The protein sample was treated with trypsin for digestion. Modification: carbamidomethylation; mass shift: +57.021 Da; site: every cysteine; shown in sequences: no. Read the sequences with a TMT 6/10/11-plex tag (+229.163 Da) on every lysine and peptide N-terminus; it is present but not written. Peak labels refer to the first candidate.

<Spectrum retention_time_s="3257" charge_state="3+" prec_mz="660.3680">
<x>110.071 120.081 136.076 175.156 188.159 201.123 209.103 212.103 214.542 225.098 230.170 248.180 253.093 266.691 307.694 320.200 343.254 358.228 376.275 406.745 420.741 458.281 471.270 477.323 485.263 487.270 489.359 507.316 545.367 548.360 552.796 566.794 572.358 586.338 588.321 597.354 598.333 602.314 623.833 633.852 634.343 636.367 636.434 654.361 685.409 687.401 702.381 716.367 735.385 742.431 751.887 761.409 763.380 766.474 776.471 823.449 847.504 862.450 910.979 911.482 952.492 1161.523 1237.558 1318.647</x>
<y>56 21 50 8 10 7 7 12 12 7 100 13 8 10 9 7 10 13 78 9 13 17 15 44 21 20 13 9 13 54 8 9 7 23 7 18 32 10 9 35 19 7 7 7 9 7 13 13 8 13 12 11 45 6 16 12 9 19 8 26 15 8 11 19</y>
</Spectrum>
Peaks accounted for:
m/z 376.275: y1 +K
m/z 477.323: y2 +T
m/z 548.360: y3 +A
m/z 776.471: y5 +DI
m/z 847.504: y6 +A
m/z 761.409: y11++
m/z 343.254: b1 +I
m/z 458.281: b2 +D
m/z 307.694: b3++ +R
m/z 420.741: b5++ +PE
m/z 485.263: b6++ +E
m/z 566.794: b7++ +Y
m/z 602.314: b8++ +A
m/z 1318.647: b9 +D
m/z 716.367: b10++ +I
m/z 751.887: b11++ +A
m/z 597.354: b3-NH3
m/z 823.449: b5-NH3
m/z 952.492: b6-NH3
m/z 654.361: precursor-H2O+++
m/z 136.076: Y immonium
m/z 230.170: intact tag
Candidates:
- IDRPEEYADIATK (0.99)
PTMs: only the fixed ones | Theoretical neutral mass: 1978.0777 Da | Share of listed intensity explained: 48% | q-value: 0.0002 | Precursor neutral mass: 1978.082 Da | Order taken from the database: P4-E5
Probably mixed in: QEFEVMEDHAGTYGLGDRK/4 at m/z 660.83, with b2 487.270, b3 634.343, b4 763.380, b5 862.450, b8 1237.558